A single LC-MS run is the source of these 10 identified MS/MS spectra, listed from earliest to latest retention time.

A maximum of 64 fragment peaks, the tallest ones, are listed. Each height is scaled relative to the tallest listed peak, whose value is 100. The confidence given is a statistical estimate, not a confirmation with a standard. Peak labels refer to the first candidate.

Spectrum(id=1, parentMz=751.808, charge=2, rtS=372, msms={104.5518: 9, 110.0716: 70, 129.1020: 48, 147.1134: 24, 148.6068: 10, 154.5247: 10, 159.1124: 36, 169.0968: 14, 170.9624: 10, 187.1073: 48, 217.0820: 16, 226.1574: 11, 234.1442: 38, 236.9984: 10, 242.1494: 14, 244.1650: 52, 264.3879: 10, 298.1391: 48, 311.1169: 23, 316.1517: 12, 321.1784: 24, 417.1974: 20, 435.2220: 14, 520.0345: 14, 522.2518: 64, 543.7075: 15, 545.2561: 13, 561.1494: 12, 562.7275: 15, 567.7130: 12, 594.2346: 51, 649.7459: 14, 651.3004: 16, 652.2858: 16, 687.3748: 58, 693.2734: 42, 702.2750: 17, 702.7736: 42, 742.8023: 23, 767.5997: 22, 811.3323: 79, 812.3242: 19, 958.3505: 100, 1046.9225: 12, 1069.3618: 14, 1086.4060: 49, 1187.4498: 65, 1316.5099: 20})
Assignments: y1 +K = 147.1134; y2 +S = 234.1442; y3 +S = 321.1784; y4 +N = 435.2220; y5 +S = 522.2518; y6 +E = 651.3004; y7 +C(cam) = 811.3323; y8 +M(ox) = 958.3505; y9 +Q = 1086.4060; y9(2+) = 543.7075; y10 +T = 1187.4498; y10(2+) = 594.2346; y11 +E = 1316.5099; y12(2+) +S = 702.2750; b2 +VS = 187.1073; b3 +E = 316.1517; b4 +T = 417.1974; b5 +Q = 545.2561; y1-H2O = 129.1020; y11-H2O(2+) = 649.7459; y12-H2O(2+) = 693.2734; b2-H2O = 169.0968; b3-H2O = 298.1391; a2 = 159.1124; parent-H2O(2+) = 742.8023; internal SE = 217.0820
First choice: VSETQM(ox)C(cam)ESNSSK (very strong, 99%)

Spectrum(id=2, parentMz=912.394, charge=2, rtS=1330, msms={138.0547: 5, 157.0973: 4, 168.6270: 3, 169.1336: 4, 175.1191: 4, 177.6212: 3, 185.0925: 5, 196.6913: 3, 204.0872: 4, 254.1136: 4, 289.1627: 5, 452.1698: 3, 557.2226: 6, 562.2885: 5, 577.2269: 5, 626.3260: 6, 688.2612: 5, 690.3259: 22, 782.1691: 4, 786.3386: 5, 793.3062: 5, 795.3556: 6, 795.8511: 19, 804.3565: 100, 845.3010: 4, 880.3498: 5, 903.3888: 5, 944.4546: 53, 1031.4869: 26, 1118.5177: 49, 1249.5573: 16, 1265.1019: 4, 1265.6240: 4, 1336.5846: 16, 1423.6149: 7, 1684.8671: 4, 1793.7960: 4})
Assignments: y1 +R = 175.1191; y2 +N = 289.1627; y5 +SSV = 562.2885; y9 = 944.4546; y10 +S = 1031.4869; y11 +S = 1118.5177; y12 +M = 1249.5573; y13 +S = 1336.5846; y14 +S = 1423.6149; y16(2+) +PS = 804.3565; b8 = 793.3062; y16-H2O(2+) = 795.3556; y16-NH3(2+) = 795.8511; b6-H2O = 557.2226; b7-H2O = 688.2612; parent-H2O(2+) = 903.3888; internal PS-CO = 157.0973; internal PS = 185.0925; internal PSSSMS = 577.2269
First choice: DTPSSSMSSPNGNSSVNR (very strong, 99%)

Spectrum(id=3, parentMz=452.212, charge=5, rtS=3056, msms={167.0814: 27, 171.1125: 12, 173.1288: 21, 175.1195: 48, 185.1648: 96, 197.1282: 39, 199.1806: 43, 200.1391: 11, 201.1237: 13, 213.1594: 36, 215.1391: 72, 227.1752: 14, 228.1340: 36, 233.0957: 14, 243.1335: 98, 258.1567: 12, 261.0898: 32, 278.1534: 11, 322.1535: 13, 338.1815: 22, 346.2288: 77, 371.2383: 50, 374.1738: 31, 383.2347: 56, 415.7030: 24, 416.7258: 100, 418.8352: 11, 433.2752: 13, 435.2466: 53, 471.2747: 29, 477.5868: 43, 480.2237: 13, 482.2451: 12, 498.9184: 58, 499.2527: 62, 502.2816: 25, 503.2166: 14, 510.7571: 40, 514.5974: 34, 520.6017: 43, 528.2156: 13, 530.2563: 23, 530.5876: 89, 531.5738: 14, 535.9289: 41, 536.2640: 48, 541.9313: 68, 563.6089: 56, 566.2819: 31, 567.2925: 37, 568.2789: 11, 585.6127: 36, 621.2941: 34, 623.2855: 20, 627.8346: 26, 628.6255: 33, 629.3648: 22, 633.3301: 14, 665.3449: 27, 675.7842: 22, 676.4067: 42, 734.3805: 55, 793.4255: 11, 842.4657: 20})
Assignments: y1 +R = 175.1195; y2 +M(ox) = 322.1535; y4 +ML = 566.2819; y5 +V = 665.3449; y8(2+) +EHQ = 530.2563; y12(3+) = 498.9184; y13(3+) +E = 541.9313; y14(3+) +M = 585.6127; y15(3+) +E = 628.6255; b2 +LE = 243.1335; b3 +M = 374.1738; b4 +E = 503.2166; b13(3+) = 531.5738; y2-CH4SO = 258.1567; y3-CH4SO = 371.2383; y4-CH4SO = 502.2816; a2 = 215.1391; y12(3+)+i = 499.2527
First choice: LEMEMEAARHEHQVMLM(ox)R (strong, 95%)

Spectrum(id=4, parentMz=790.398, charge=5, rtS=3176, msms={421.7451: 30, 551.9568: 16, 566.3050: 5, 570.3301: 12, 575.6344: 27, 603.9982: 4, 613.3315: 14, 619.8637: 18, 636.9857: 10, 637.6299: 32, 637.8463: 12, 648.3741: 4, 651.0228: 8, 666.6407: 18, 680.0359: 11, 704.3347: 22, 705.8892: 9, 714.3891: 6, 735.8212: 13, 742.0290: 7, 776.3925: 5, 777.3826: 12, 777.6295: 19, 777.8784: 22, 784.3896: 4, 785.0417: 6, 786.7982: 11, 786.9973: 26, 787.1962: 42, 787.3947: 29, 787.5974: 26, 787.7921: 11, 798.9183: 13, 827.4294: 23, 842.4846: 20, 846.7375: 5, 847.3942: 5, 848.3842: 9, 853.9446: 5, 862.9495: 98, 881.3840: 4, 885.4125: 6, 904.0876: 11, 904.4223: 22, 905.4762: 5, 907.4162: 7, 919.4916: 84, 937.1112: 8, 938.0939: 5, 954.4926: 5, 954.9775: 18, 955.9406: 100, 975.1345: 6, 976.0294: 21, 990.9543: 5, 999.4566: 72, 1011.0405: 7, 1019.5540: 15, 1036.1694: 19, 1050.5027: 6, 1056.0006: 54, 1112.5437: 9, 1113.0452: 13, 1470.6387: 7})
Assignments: y7 = 848.3842; y12 = 1470.6387; y12(2+) = 735.8212; y15(2+) +SQK = 907.4162; y16(2+) +P = 955.9406; y16(3+) = 637.6299; y17(2+) +S = 999.4566; y17(3+) = 666.6407; y18(2+) +L = 1056.0006; y18(3+) = 704.3347; y19(2+) +I = 1112.5437; y19(3+) = 742.0290; y23(3+) = 846.7375; y25(3+) +GD = 904.0876; y26(3+) +V = 937.1112; y29(3+) +PSL = 1036.1694; b7 = 714.3891; b8 +K = 842.4846; b8(2+) = 421.7451; b11(2+) +PSL = 570.3301; b12(2+) +V = 619.8637; b13(2+) +G = 648.3741; b14(2+) +D = 705.8892; b16(2+) +GE = 798.9183; b17(2+) +G = 827.4294; b17(3+) = 551.9568; b18(2+) +A = 862.9495; b18(3+) = 575.6344; b19(2+) +I = 919.4916; b19(3+) = 613.3315; b20(2+) +L = 976.0294; b20(3+) = 651.0228; b21(2+) +S = 1019.5540; b21(3+) = 680.0359; b18-H2O(2+) = 853.9446; b21-NH3(2+) = 1011.0405; parent-H2O(5+) = 786.7982; parent-NH3(5+) = 786.9973; parent-NH3(5+)+i = 787.1962; parent-NH3(5+)+2i = 787.3947; parent-NH3(5+)+3i = 787.5974; y25(3+)+i = 904.4223; y19(2+)+i = 1113.0452
First choice: RKPSASSKPSLVGDGEGAILSPSQKPHIC(cam)DHC(cam)SAAFR (strong, 90%)

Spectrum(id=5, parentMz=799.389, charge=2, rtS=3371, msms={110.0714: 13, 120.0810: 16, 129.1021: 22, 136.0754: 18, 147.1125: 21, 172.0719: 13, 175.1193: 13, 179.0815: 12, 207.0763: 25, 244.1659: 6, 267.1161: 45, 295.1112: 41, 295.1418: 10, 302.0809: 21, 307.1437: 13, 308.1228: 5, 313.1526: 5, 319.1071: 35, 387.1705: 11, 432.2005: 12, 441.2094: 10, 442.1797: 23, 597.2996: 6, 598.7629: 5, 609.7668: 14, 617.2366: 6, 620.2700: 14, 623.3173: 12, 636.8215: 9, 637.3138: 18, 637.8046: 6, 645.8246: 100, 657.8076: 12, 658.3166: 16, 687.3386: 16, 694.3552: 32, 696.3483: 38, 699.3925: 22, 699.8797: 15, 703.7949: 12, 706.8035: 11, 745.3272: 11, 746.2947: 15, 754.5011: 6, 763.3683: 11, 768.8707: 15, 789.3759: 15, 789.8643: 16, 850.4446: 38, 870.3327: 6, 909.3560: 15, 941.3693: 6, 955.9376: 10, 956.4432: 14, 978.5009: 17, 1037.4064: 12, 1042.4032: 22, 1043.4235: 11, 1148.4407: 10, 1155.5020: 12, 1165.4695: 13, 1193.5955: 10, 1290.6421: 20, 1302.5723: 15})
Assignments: y1 +K = 147.1125; y6 = 623.3173; y7 +A = 694.3552; y9 +GV = 850.4446; y10 +Q = 978.5009; y12 +SQ = 1193.5955; y12(2+) = 597.2996; y13 +P = 1290.6421; y13(2+) = 645.8246; y14(2+) +T = 696.3483; b1 +(carb)-Y = 207.0763; b2 +T = 308.1228; b5 +PSQ = 620.2700; y1-H2O = 129.1021; y13-H2O(2+) = 636.8215; y13-NH3(2+) = 637.3138; y14-H2O(2+) = 687.3386; b3-H2O = 387.1705; a1 = 179.0815; internal PSQ-H2O = 295.1418; internal PSQ = 313.1526; internal PSQQ = 441.2094; imm F = 120.0810; imm Y = 136.0754
First choice: (carb)-YTPSQQGVAFNSGAK (strong, 90%)

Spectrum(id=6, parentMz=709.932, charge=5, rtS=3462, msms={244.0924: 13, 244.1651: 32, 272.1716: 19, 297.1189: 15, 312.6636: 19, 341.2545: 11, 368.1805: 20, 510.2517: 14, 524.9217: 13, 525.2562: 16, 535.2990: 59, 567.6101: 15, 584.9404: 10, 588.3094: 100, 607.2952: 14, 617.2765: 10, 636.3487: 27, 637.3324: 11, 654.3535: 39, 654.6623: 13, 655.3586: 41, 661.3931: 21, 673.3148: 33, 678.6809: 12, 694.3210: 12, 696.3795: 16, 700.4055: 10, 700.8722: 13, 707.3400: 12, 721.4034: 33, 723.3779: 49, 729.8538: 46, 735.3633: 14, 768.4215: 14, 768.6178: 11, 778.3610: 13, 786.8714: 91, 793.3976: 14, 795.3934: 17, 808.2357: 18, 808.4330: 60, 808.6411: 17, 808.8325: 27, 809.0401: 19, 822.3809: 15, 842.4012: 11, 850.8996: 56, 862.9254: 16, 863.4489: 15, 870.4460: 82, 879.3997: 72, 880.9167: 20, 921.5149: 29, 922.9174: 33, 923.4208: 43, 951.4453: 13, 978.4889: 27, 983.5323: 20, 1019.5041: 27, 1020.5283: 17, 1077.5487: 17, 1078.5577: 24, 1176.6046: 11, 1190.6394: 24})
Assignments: y2 +PK = 244.1651; y5 +PGH = 535.2990; y6 +T = 636.3487; y7 +S = 723.3779; y8 +F = 870.4460; y9 +I = 983.5323; y17(2+) = 879.3997; b7 = 607.2952; b8(2+) +Q = 368.1805; b9 +S = 822.3809; b14(2+) = 673.3148; b15(2+) +L = 729.8538; b16(2+) +N = 786.8714; b16(3+) = 524.9217; b17(2+) +Q = 850.8996; b17(3+) = 567.6101; b20(2+) +SGG = 951.4453; b16-NH3(2+) = 778.3610; b17-NH3(2+) = 842.4012; b16(3+)+i = 525.2562
First choice: LGHAGGNQSDASHLLNQSGGAGEDC(cam)QIFSTPGHPK at M+1 (strong, 90%)

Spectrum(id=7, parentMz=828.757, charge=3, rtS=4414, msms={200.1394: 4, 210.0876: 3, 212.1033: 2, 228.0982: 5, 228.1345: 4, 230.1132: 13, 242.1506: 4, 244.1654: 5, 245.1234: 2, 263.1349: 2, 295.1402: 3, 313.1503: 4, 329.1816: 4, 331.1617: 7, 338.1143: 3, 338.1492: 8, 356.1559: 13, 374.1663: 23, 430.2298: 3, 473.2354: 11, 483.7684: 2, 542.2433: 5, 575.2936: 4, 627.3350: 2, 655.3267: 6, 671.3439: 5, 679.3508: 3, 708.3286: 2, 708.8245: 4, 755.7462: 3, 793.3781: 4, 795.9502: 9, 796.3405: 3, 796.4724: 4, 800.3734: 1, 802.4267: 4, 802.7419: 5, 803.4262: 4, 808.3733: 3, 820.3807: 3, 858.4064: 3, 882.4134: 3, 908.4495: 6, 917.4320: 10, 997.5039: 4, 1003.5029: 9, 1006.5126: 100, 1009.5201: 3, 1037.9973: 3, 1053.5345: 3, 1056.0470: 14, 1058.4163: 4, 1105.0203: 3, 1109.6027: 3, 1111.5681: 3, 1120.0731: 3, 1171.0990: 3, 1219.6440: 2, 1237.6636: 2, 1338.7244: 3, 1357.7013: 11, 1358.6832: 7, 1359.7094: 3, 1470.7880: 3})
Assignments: y8 = 793.3781; y10 +PL = 1003.5029; y13 +PKE = 1357.7013; y13(2+) = 679.3508; y14 +L = 1470.7880; y17(2+) +TED = 908.4495; y19(2+) +PV = 1006.5126; y20(2+) +V = 1056.0470; y21(2+) +Q = 1120.0731; b3 +(carb)-TTQ = 374.1663; b4 +V = 473.2354; y2-H2O = 200.1394; y3-H2O = 329.1816; y19-H2O(2+) = 997.5039; y21-NH3(2+) = 1111.5681; b2-H2O = 228.0982; b3-H2O = 356.1559; b8-NH3 = 882.4134; internal TQ-H2O = 212.1033; internal QV = 228.1345; internal TQ = 230.1132; internal PVTED = 542.2433; internal PVTEDL = 655.3267
First choice: (carb)-TTQVPVTEDLPKEPLGSTNSEAK (strong, 90%)

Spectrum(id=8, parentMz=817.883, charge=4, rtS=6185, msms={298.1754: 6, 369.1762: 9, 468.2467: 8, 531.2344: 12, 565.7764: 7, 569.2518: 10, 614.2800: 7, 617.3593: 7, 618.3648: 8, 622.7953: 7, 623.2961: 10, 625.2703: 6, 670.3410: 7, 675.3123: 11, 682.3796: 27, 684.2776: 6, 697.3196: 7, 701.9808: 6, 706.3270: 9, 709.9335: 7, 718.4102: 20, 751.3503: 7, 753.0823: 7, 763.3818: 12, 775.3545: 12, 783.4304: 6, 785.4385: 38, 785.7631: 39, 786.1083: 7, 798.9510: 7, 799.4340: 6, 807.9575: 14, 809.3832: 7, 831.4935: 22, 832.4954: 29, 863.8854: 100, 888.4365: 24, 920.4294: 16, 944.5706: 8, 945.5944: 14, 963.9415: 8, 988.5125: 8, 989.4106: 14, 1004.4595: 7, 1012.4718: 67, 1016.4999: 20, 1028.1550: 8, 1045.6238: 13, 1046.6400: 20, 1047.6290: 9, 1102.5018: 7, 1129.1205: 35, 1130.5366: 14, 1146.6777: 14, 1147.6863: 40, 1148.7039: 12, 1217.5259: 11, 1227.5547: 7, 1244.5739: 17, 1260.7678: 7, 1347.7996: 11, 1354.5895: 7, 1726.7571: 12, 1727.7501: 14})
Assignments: y4 = 569.2518; y5 +D = 684.2776; y8 +GFT = 989.4106; y9 +L = 1102.5018; y10 +D = 1217.5259; y11 +H = 1354.5895; y15 = 1726.7571; y15(2+) = 863.8854; y16(2+) +I = 920.4294; y17(2+) +S = 963.9415; y18(2+) +P = 1012.4718; y18(3+) = 675.3123; y20(3+) +NN = 751.3503; b5 = 531.2344; b7 +PF = 775.3545; b8 +I = 888.4365; b9 +Q = 1016.4999; b10 +N = 1130.5366; b10(2+) = 565.7764; b11 +N = 1244.5739; b11(2+) = 622.7953; b11-NH3 = 1227.5547; b11-NH3(2+) = 614.2800; b13-NH3(2+) = 706.3270; internal PSI = 298.1754; internal PAGFHD = 625.2703; b11(2+)+i = 623.2961; y15+i = 1727.7501
First choice: DAMGRPFIQNNPSIPAGFHDLGFTDFSC(cam)R at M+1 (strong, 90%)
Probable co-eluting peptide: ADVSLTTLLTAQASLK, 2+, precursor 816.46. Ions: y6 = 617.3593; y7 = 718.4102; y8 = 831.4935; y10 = 1045.6238; y11 = 1146.6777

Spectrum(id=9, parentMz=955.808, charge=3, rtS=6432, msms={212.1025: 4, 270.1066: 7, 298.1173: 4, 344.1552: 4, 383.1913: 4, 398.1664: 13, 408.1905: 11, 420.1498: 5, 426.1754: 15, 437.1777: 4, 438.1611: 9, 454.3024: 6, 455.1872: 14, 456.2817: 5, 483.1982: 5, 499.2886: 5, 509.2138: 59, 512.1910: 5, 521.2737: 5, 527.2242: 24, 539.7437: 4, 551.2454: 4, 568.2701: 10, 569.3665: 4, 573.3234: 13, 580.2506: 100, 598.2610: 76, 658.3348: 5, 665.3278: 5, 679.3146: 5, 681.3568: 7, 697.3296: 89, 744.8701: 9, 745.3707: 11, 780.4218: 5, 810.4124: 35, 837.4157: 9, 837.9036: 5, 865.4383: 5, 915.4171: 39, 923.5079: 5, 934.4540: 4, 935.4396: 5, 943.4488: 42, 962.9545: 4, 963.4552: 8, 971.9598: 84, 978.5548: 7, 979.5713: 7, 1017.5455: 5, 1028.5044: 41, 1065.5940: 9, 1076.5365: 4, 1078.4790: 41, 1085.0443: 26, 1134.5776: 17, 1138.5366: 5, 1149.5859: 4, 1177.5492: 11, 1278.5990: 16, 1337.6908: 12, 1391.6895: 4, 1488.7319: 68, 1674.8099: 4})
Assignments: y3 +C(cam)TK = 408.1905; y4 +I = 521.2737; y5 +H = 658.3348; y7 +PC(cam) = 915.4171; y8 +Y = 1078.4790; y8(2+) = 539.7437; y9 +V = 1177.5492; y10 +T = 1278.5990; y11 +L = 1391.6895; y12 +P = 1488.7319; y12(2+) = 744.8701; y14(2+) +GQ = 837.4157; y16(2+) +PD = 943.4488; y17(2+) +G = 971.9598; y18(2+) +I = 1028.5044; y19(2+) +I = 1085.0443; y20(2+) +V = 1134.5776; b2 +(pyro)-QW = 298.1173; b3 +Q = 426.1754; b4 +T = 527.2242; b5 +A = 598.2610; b6 +V = 697.3296; b7 +I = 810.4124; y17-H2O(2+) = 962.9545; y17-NH3(2+) = 963.4552; y19-NH3(2+) = 1076.5365; b4-H2O = 509.2138; b5-H2O = 580.2506; b6-H2O = 679.3146; internal GPD = 270.1066; internal IGPD = 383.1913; internal PDGQ = 398.1664; y12(2+)+i = 745.3707
First choice: (pyro)-QWQTAVIIGPDGQPLTVYPC(cam)HIC(cam)TK (very strong, 99%)

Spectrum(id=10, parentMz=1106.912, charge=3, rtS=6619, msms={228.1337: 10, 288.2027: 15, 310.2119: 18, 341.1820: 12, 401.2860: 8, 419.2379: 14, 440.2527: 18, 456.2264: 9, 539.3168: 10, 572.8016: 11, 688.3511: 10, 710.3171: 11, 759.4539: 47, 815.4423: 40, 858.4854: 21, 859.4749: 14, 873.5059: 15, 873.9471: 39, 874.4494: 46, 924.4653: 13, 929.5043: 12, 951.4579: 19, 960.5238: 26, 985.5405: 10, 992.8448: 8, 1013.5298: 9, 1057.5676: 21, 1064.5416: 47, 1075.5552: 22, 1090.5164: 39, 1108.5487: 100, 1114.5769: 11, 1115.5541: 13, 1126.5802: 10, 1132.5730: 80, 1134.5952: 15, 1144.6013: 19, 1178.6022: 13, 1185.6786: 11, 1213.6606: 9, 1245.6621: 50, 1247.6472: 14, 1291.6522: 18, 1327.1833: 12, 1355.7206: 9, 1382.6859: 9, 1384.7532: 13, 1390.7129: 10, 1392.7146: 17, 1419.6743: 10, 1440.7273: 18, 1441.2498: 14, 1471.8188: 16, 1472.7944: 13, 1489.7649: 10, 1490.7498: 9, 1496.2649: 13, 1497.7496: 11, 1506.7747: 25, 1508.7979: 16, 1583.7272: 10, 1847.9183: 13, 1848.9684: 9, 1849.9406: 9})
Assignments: y2 +LR = 288.2027; y3 +L = 401.2860; y6 +PFN = 759.4539; y7 +N = 873.5059; y8 +S = 960.5238; y9 +D = 1075.5552; y10 +G = 1132.5730; y11 +L = 1245.6621; y12 +F = 1392.7146; y13 +N = 1506.7747; y16 +PLM = 1847.9183; y16(2+) = 924.4653; y28(2+) = 1496.2649; b12 = 1185.6786; b15 +AQS = 1471.8188; y10-H2O = 1114.5769; y10-NH3 = 1115.5541; y12-NH3(2+) = 688.3511; y13-NH3 = 1489.7649; y20-NH3(2+) = 1108.5487; y26-NH3(2+) = 1390.7129; b3-H2O = 310.2119; internal NL = 228.1337; internal PLMN = 456.2264
First choice: LTIPPPLGPEAVAQSPLMNFLGDSNPFNLLR (strong, 90%)

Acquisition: Organism of origin: Homo sapiens. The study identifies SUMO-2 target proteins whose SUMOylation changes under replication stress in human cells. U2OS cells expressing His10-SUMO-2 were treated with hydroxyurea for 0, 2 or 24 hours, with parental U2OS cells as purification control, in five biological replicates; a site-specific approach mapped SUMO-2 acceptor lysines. Sample details: strain: U2OS; treatment: hydroxyurea; time: 2 h; extract: His10-SUMO-2 conjugate purification (denaturing). Enzymatic digestion was performed using trypsin. Fragmentation method: HCD.